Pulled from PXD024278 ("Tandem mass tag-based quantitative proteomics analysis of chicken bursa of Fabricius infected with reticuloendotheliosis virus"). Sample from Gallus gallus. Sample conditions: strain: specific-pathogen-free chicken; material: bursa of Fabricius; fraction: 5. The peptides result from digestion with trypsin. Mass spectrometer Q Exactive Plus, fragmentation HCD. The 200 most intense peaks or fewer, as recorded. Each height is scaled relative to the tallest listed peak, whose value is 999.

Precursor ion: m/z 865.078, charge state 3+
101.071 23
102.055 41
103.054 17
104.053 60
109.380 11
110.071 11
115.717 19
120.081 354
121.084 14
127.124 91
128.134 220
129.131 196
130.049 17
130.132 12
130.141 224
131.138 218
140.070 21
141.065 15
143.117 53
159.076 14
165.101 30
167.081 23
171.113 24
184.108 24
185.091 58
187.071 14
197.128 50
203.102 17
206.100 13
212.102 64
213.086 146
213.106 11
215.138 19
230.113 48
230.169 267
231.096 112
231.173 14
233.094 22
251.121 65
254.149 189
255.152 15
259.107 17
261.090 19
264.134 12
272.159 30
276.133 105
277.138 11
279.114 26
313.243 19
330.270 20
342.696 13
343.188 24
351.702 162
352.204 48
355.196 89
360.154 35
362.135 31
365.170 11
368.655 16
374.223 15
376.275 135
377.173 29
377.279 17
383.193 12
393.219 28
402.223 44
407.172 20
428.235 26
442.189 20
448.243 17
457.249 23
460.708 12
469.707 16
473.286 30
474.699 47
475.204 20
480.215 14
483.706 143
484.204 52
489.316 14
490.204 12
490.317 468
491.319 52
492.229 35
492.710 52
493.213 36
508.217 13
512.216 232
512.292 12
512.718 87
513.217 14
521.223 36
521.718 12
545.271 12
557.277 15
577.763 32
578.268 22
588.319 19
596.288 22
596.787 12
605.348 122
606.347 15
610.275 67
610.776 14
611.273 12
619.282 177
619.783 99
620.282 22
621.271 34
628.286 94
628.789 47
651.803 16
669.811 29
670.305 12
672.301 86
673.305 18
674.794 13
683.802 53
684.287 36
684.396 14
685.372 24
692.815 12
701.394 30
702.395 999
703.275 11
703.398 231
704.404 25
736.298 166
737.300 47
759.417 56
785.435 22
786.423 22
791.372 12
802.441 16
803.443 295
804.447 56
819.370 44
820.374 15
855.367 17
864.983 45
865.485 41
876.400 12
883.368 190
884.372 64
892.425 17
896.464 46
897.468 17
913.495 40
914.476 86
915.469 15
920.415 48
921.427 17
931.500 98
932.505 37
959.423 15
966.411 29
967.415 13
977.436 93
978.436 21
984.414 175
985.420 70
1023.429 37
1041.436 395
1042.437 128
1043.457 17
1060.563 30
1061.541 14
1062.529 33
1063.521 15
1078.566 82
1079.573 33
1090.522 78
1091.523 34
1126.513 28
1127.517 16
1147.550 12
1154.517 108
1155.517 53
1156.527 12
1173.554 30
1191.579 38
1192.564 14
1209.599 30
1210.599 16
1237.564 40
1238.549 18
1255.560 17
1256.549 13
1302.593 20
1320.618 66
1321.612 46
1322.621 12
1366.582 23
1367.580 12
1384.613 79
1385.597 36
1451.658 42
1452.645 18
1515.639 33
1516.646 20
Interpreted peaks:
y(1) +K[TMT6plex] 376.275
y(2) +N 490.317
y(3) +D 605.348
y(4) +P 702.395
y(4)^2+ 351.702
y(5) +T 803.443
y(5)^2+ 402.223
y(6) +Q 931.500
y(7) +F 1078.566
y(8) +M 1209.599
b(2) +[TMT6plex]-M[Oxidation]D 492.229
b(3) +E 621.271
b(4) +D 736.298
b(5) +F 883.368
b(6) +T 984.414
b(7) +G 1041.436
b(8) +L 1154.517
b(9) +T 1255.560
b(10) +E 1384.613
b(11) +M 1515.639
y(2)-17 473.286
y(3)-17 588.319
y(4)-17 685.372
y(4)-18^2+ 342.696
y(4)-17^2+ 343.188
y(5)-18 785.435
y(5)-17 786.423
y(5)-18^2+ 393.219
y(6)-18 913.495
y(6)-17 914.476
y(6)-18^2+ 457.249
y(7)-18 1060.563
y(7)-17 1061.541
b(2)-64 428.235
b(3)-64 557.277
b(4)-64 672.301
b(5)-64 819.370
b(6)-64 920.415
b(6)-18 966.411
b(7)-64 977.436
b(7)-18 1023.429
b(8)-64 1090.522
b(9)-18 1237.564
b(10)-64 1320.618
b(11)-64 1451.658
a(5) 855.367
TG-18 internal 141.065
GL-28 internal 143.117
TG internal 159.076
GL internal 171.113
PD-28 internal 185.091
LT-18 internal 197.128
TE-28 internal 203.102
QT-18 internal 212.102
PD internal 213.086
LT internal 215.138
QT internal 230.113
TE internal 231.096
EM-28 internal 233.094
MF-28 internal 251.121
TGL-18 internal 254.149
EM internal 261.090
TGL internal 272.159
FQ internal 276.133
MF internal 279.114
TEM internal 362.135
MFQ internal 407.172
QTPD internal 442.189
MFQT internal 508.217
Q immonium 101.071
E immonium 102.055
M immonium 104.053
F immonium 120.081
cleaved tag 230.169
reporter 127.124
reporter 128.134
reporter 129.131
reporter 130.132
reporter 130.141
reporter 131.138
F immonium iso1 121.084
QT-18 internal iso1 213.106
cleaved tag iso1 231.173
TGL-18 internal iso1 255.152
FQ internal iso1 277.138
y(4)^2+ iso1 352.204
y(1) iso1 377.279
y(2) iso1 491.319
y(3) iso1 606.347
b(4)-64 iso1 673.305
y(4) iso1 703.398
y(4) iso2 704.404
b(4) iso1 737.300
y(5) iso1 804.447
b(5)-64 iso1 820.374
b(5) iso1 884.372
b(6)-64 iso1 921.427
y(6) iso1 932.505
b(6)-18 iso1 967.415
b(7)-64 iso1 978.436
b(6) iso1 985.420
b(7) iso1 1042.437
y(7) iso1 1079.573
b(8)-64 iso1 1091.523
b(8) iso1 1155.517
b(8) iso2 1156.527
y(8) iso1 1210.599
b(10)-64 iso1 1321.612
b(10)-64 iso2 1322.621
b(11) iso1 1516.646
Top candidate: [TMT6plex]-M[Oxidation]DEDFTGLTEMFQTPDNK[TMT6plex] (prob. 99%)
Mods: a TMT 6/10/11-plex tag on the N-terminus, oxidation on M1 and a TMT 6/10/11-plex tag on K18 | Molecular formula: C106[13C]8H175N23[15N]2O39S2 | Calculated monoisotopic mass: 2592.2130 Da | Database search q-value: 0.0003 | From protein: Marker of proliferation Ki-67 (MKI67, A0A8V0XI12) | Protein positions: 939-956 | Organism: Gallus gallus | Observed mass: 2592.212 Da